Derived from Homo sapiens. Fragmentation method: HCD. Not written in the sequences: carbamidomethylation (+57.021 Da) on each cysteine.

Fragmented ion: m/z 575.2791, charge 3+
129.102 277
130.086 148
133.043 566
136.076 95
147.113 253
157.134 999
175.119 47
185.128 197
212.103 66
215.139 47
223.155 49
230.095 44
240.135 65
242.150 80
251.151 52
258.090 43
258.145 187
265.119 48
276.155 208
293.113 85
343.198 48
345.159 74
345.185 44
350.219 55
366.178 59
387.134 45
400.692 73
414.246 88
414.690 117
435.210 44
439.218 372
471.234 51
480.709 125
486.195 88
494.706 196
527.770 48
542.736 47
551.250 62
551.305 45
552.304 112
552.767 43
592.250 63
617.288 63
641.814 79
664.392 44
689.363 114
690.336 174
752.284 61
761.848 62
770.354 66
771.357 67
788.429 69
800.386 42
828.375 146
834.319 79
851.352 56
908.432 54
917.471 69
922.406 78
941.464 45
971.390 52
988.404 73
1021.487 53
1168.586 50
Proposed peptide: AICPNNHEVHIYEK 99%
Modified residues: only the fixed ones
Molecular formula: C75H114N22O23S
Calculated monoisotopic mass: 1722.8148 Da
Protein match: Actin-related protein 2/3 complex subunit 1B (ARPC1B, O15143)
Protein positions: 24-37
Protein's organism: Homo sapiens
Precursor neutral mass: 1722.815 Da
Assignments: 147.113 (y1+), 276.155 (y2+), 439.218 (y3+), 552.304 (y4+), 689.363 (y5+), 345.185 (y5++), 788.429 (y6+), 917.471 (y7+), 527.770 (y8++), 641.814 (y10++), 690.336 (y11++), 770.354 (y12++), 185.128 (b2+), 345.159 (b3+), 129.102 (y1-H2O+), 130.086 (y1-NH3+), 258.145 (y2-H2O+), 761.848 (y12-NH3++), 157.134 (a2+), 212.103 (int(PN)), 223.155 (int(HI-CO)), 230.095 (int(CP-CO)), 251.151 (int(HI)), 258.090 (int(CP)), 265.119 (int(YE-CO)), 293.113 (int(YE)), 350.219 (int(VHI)), 366.178 (int(HEV)), 592.250 (int(PNNHE)), 133.043 (immonium C(cam)), 136.076 (immonium Y)